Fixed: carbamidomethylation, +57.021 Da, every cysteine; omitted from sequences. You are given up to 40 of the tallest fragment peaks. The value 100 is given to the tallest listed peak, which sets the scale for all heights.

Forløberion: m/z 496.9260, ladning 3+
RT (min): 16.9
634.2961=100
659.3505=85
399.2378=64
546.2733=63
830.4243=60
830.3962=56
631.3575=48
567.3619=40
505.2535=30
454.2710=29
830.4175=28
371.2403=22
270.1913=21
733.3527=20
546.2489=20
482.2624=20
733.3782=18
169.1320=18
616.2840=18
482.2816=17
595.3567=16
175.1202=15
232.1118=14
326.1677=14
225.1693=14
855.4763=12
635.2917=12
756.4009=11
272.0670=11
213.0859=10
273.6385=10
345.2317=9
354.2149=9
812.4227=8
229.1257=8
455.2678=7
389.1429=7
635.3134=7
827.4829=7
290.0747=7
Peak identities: [(175.12, "y1"), (229.13, "y2-NH3"), (270.19, "b2"), (272.07, "EC-H2O internal"), (273.64, "b4^2+"), (290.07, "EC internal"), (326.17, "PVE internal"), (345.23, "y3"), (371.24, "a3"), (389.14, "VEC internal"), (399.24, "b3"), (505.25, "y4"), (546.27, "b4"), (595.36, "b5-CH4SO"), (616.28, "y5-H2O"), (631.36, "a5"), (634.30, "y5"), (635.29, "y5 13C"), (659.35, "b5"), (733.38, "y6"), (756.40, "b6"), (812.42, "y7-H2O"), (827.48, "a7"), (830.42, "y7"), (855.48, "b7")]
Call: RLEM[Oxidation]LPVECVAR
Confidence: confident, 99%
Molecular formula: C62H109N19O19S2
Precursor mass error: -1.8 ppm
Intensity explained: 65%
Backbone bonds with an ion: 9 of 11
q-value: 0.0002
Precursor neutral mass: 1487.756 Da

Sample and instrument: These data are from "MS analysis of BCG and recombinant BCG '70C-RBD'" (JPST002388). Recorded for this sample: organism: Mycobacterium bovis BCG; medium: Sauton medium; extract: SDS-PAGE gel band, in-gel trypsin digest. The peptides result from digestion with trypsin. Instrument for these spectra: TripleTOF 5600.